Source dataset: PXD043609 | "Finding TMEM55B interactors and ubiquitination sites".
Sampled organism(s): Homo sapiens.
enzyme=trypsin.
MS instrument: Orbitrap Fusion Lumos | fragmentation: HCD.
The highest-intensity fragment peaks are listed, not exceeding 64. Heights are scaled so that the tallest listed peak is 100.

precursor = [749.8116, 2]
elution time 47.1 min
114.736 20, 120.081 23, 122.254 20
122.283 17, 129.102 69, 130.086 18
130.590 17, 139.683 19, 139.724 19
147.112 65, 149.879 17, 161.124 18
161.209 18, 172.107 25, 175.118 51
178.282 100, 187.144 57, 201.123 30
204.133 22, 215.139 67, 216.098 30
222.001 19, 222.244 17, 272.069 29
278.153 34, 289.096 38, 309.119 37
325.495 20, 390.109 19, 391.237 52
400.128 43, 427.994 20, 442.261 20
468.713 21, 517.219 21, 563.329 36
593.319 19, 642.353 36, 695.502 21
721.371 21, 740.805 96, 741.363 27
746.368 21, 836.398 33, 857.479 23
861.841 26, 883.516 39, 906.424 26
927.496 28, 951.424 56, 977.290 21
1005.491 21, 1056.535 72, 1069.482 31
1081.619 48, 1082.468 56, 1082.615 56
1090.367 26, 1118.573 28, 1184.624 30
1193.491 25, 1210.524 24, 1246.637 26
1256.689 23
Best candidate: QC[+57.0215]QMDDC[+57.0215]GILMK
Posterior probability: 99%
Formula: C58H99N17O21S4; Intensity explained: 33%; Bond coverage: 8 of 11; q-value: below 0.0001; Taxon: Homo sapiens; Measured neutral mass: 1497.609 Da; Residues whose order the peaks leave open: Q1-C2, C7-I9
Peak assignments: p-H2O 2+ 740.805, y1-H2O 129.102, y1 147.112, y8 951.424, y9 1082.468, y3 391.237, b3-NH3 400.128, b2 289.096, y2 278.153, y7 836.398, b2-NH3 272.069, b9-H2O 1090.367, y10-NH3 1193.491, y10 1210.524, y6 721.371, b8-H2O 977.290, y1-NH3 130.086